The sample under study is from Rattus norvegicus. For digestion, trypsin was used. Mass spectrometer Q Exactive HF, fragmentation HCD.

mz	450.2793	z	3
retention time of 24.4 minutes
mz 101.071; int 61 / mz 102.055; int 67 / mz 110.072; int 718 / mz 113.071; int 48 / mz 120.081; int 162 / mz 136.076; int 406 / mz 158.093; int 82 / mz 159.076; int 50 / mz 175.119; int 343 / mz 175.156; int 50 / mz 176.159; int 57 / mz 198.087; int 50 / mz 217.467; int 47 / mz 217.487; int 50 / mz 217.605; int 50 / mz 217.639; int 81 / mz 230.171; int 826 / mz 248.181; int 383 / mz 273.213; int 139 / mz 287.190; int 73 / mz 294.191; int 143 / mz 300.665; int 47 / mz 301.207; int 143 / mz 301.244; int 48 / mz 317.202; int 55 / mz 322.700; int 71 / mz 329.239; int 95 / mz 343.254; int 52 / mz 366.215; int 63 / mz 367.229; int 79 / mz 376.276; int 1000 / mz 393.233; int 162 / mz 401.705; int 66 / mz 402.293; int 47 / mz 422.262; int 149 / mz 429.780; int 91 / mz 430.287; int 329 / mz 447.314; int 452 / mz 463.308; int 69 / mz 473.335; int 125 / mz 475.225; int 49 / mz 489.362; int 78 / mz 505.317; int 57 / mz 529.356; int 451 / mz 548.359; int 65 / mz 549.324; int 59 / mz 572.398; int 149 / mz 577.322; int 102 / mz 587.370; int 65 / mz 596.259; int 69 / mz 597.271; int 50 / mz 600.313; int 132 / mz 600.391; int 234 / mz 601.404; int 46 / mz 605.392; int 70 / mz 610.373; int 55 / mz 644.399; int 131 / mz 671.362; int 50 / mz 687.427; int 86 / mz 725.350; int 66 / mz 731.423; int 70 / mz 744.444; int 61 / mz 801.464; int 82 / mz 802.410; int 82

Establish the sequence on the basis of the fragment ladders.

The precursor ion (m/z 450.2793, charge 3+) has a neutral mass of 1347.816 Da.

Reading from the C-terminal end, the y series starts at water plus a proton (19.018):
y1 376.276: +357.258 = K(+229.16)
y2 447.314: +71.038 = A
y3 548.359: +101.045 = T
y4 605.392: +57.033 = G
From the last y ion to the whole peptide (MH+): 743.43 = a gap of unknown composition

b series, read from the N-terminus, starting from a proton (1.007):
b1 317.202: +316.195 = S with the terminal +229.16
b2 430.287: +113.085 = L/I
b3 529.356: +99.069 = V
b4 600.391: +71.035 = A
b5 687.427: +87.036 = S
b6 744.444: +57.017 = G
b7 801.464: +57.020 = G
Spacing between the final b ion and MH+ minus water: 529.35 = a gap of unknown composition

Sequence matched: [TMT6plex]-SLVASGGTAK[TMT6plex] (theoretical mass 1347.813 Da). Note that the steps do not separate L from I.

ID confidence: 0.99
Fragment assignments:
230.17	tag ion
294.19	y4-H2O++
317.20	b1+
322.70	y5-H2O++
366.22	y6-H2O++
376.28	y1+
402.29	a2+
430.29	b2+
447.31	y2+
529.36	b3+
548.36	y3+
572.40	a4+
587.37	y4-H2O+
600.39	b4+
605.39	y4+
644.40	y5-H2O+
687.43	b5+
731.42	y6-H2O+
744.44	b6+
801.46	b7+